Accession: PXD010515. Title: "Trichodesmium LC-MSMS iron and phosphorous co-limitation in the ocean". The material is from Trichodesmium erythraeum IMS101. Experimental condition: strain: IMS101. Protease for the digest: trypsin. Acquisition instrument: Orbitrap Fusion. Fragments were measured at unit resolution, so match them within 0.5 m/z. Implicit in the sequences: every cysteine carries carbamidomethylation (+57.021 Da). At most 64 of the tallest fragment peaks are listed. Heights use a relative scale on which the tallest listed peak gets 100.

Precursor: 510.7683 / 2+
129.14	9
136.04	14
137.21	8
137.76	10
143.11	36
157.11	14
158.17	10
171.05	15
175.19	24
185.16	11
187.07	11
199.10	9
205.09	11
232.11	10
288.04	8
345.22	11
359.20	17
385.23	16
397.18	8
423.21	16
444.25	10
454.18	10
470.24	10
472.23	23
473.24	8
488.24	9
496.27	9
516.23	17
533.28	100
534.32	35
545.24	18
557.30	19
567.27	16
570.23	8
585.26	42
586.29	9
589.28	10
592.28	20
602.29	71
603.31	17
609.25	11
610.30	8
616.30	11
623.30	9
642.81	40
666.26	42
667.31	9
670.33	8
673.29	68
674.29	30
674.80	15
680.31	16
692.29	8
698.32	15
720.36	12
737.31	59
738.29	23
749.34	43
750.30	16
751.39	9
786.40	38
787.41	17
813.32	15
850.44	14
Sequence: GLLGM[Oxidation]PFNR
Probability: 0.99
Mods: oxidation on M5
Calculated mass: 1019.5222 Da
Cleavages seen: 6 of 8
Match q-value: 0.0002
Fragment matches:
129.14	9 [unassigned]
136.04	14 [unassigned]
137.21	8 [unassigned]
137.76	10 [unassigned]
143.11	36 [a(2)]
157.11	14 [y(1)-H2O]
158.17	10 [unassigned]
171.05	15 [b(2)]
175.19	24 [y(1)]
185.16	11 [unassigned]
187.07	11 [unassigned]
199.10	9 [unassigned]
205.09	11 [unassigned]
232.11	10 [unassigned]
288.04	8 [unassigned]
345.22	11 [unassigned]
359.20	17 [unassigned]
385.23	16 [unassigned]
397.18	8 [unassigned]
423.21	16 [unassigned]
444.25	10 [unassigned]
454.18	10 [unassigned]
470.24	10 [b(5)-H2O]
472.23	23 [unassigned]
473.24	8 [unassigned]
488.24	9 [b(5)]
496.27	9 [unassigned]
516.23	17 [y(4)-NH3]
533.28	100 [y(4)]
534.32	35 [y(4)+i]
545.24	18 [unassigned]
557.30	19 [unassigned]
567.27	16 [b(6)-H2O]
570.23	8 [unassigned]
585.26	42 [b(6)]
586.29	9 [b(6)+i]
589.28	10 [unassigned]
592.28	20 [unassigned]
602.29	71 [unassigned]
603.31	17 [unassigned]
609.25	11 [unassigned]
610.30	8 [unassigned]
616.30	11 [unassigned]
623.30	9 [unassigned]
642.81	40 [unassigned]
666.26	42 [unassigned]
667.31	9 [unassigned]
670.33	8 [unassigned]
673.29	68 [unassigned]
674.29	30 [unassigned]
674.80	15 [unassigned]
680.31	16 [y(5)]
692.29	8 [unassigned]
698.32	15 [unassigned]
720.36	12 [unassigned]
737.31	59 [y(6)]
738.29	23 [y(6)+i]
749.34	43 [unassigned]
750.30	16 [unassigned]
751.39	9 [unassigned]
786.40	38 [unassigned]
787.41	17 [unassigned]
813.32	15 [unassigned]
850.44	14 [y(7)]